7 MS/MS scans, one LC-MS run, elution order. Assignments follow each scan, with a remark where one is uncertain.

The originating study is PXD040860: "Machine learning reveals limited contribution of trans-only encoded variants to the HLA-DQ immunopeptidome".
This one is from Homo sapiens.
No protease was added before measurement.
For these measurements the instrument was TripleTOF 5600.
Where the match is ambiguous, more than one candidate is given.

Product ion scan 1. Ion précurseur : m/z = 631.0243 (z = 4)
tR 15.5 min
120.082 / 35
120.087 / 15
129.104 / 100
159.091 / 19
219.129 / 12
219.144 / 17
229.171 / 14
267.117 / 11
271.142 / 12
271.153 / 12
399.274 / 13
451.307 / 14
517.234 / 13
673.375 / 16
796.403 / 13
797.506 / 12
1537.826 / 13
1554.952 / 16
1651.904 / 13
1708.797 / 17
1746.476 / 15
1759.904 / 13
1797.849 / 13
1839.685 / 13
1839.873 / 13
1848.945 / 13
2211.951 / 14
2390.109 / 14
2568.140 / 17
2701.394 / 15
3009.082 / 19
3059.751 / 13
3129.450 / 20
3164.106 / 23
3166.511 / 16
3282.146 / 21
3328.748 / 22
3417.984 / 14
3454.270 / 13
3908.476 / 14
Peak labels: none
Call: no peptide assigned

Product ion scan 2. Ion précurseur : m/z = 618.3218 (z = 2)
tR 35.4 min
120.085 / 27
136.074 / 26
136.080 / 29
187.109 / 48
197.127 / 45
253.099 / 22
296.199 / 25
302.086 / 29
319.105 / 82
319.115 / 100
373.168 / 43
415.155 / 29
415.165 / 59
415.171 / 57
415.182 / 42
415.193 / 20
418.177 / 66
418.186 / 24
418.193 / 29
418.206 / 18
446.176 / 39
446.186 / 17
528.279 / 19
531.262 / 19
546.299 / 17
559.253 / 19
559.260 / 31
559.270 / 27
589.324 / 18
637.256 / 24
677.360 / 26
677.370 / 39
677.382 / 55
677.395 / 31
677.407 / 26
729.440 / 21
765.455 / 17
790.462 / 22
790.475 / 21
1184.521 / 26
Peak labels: 446.186 [y5], 559.270 [y6], 197.127 [b2], 677.360 [b8]
Call: PVAPGSAPLGSGEP
Certainty: 60%

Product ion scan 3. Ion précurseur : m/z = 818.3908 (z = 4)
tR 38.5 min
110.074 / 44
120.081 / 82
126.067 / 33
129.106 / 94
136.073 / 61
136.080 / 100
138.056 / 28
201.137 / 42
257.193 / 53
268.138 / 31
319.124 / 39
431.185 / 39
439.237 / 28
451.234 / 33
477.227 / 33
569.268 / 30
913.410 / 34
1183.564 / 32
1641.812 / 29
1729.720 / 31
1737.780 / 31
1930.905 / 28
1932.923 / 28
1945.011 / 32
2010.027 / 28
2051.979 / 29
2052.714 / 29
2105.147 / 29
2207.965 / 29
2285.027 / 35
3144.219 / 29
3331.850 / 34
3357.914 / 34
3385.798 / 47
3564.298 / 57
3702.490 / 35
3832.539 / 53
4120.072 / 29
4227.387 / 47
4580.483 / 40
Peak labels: 1932.923 [y14], 110.074 [H immonium], 120.081 [F immonium], 136.073 [Y immonium]
Call: WAHNDRTYFFKDQLYWRYDDHTRH
Certainty: 60%

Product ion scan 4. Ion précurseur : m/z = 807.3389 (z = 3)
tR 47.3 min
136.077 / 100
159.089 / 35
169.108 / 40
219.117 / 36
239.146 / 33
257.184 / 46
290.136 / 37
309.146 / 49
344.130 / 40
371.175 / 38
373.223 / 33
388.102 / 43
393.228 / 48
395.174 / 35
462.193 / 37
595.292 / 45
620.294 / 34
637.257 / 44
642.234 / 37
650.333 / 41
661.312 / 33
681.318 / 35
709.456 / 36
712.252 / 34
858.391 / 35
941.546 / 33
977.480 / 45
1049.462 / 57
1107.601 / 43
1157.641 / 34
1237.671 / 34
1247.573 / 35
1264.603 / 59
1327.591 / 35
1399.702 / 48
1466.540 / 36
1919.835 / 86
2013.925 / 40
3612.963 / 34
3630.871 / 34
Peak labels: none
Call: not identified

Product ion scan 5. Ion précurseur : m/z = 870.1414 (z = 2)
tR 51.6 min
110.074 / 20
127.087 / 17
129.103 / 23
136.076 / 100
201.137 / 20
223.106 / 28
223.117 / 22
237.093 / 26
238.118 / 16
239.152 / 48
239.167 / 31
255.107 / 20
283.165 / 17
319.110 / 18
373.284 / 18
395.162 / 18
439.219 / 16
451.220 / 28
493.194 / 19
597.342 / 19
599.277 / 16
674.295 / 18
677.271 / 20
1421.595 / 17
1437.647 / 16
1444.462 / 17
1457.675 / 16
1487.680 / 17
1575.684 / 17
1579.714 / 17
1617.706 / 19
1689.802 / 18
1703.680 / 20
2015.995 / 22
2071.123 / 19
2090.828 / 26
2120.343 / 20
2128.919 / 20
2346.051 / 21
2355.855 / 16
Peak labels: none
Call: no confident match

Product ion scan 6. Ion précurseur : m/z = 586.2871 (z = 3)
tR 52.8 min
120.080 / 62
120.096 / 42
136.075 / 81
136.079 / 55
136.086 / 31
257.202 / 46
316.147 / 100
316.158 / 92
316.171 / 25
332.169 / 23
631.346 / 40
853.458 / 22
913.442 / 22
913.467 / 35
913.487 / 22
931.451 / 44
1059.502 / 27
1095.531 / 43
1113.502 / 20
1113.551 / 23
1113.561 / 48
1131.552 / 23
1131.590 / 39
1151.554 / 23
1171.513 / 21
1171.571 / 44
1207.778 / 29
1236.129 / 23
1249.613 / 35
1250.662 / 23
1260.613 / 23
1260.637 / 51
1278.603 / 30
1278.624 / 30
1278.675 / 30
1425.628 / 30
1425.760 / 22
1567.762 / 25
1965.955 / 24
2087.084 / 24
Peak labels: none
Call: no reliable match

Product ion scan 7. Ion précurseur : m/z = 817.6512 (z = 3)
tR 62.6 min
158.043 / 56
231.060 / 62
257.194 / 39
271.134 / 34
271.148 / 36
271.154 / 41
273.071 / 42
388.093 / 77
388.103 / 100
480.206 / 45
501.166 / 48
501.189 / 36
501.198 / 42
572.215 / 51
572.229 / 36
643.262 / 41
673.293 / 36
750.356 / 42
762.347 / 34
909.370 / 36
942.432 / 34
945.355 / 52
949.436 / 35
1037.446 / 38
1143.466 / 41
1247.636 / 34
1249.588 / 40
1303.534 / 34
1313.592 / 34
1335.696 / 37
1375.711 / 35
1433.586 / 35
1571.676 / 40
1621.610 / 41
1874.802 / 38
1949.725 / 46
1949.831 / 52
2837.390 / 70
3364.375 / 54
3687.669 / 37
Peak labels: none
Call: no peptide assigned